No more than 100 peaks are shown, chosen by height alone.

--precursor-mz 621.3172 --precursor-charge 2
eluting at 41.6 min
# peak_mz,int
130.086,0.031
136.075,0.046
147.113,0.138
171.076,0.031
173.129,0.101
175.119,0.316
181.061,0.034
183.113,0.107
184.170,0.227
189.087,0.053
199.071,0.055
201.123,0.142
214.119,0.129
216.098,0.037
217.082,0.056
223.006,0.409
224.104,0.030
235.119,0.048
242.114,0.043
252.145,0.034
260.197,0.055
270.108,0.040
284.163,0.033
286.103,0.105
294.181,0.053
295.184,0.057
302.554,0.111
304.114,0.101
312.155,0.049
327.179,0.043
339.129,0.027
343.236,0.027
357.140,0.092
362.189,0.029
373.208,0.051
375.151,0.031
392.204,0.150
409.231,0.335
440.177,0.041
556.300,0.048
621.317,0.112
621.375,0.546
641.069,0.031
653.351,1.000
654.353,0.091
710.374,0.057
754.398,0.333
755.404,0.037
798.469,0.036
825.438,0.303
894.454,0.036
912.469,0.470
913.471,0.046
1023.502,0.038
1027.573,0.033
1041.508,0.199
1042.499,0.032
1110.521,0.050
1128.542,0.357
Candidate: ISESATPFPHR
Probability correct: 0.99
Modifications: none; Chemical formula: C55H84N16O17; Calculated monoisotopic mass: 1240.6200 Da; Precursor error: -0.2 ppm; Explained intensity: 65%; Species: Cajanus cajan; Observed mass: 1240.620 Da
Labelled peaks: 173.129 (a2), 175.119 (y1), 183.113 (b2-H2O), 189.087 (int. SE-CO), 199.071 (int. SE-H2O), 201.123 (b2), 217.082 (int. SE), 235.119 (int. PH), 286.103 (int. SES-H2O), 304.114 (int. SES), 312.155 (b3-H2O), 327.179 (y5^2+), 375.151 (int. SESA), 392.204 (y3-NH3), 409.231 (y3), 556.300 (y4), 621.317 (precursor^2+), 653.351 (y5), 654.353 (y5 iso1), 754.398 (y6), 755.404 (y6 iso1), 825.438 (y7), 894.454 (y8-H2O), 912.469 (y8), 913.471 (y8 iso1), 1023.502 (y9-H2O), 1041.508 (y9), 1128.542 (y10)

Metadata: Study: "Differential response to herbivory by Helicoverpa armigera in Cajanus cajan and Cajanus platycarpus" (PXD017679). The sample was taken from Cajanus cajan. Experimental condition: material: leaf. Digestion: trypsin. The instrument was Q Exactive HF.